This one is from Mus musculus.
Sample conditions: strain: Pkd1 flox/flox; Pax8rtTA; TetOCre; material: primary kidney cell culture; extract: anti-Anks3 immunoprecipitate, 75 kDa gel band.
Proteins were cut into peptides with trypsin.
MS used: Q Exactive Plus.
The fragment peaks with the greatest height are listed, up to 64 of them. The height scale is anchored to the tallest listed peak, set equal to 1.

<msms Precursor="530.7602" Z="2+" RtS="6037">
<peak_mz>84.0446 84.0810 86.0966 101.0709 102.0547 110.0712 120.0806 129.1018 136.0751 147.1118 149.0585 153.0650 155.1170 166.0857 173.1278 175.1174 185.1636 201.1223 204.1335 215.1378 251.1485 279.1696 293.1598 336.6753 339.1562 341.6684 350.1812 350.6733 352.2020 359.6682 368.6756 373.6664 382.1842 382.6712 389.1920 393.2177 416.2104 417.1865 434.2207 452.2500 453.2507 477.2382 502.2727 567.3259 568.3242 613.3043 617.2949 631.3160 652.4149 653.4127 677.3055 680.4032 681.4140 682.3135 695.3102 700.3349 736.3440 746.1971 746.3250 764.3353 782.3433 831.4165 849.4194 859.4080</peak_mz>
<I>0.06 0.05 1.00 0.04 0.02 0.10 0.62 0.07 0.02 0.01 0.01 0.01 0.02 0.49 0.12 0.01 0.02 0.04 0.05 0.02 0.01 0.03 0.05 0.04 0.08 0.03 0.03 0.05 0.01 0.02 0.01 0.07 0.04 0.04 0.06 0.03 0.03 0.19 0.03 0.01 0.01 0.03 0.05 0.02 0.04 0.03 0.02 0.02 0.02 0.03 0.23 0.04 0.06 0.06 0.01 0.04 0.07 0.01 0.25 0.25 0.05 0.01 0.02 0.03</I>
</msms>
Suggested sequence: no peptide assigned
Neutral mass: 1059.506 Da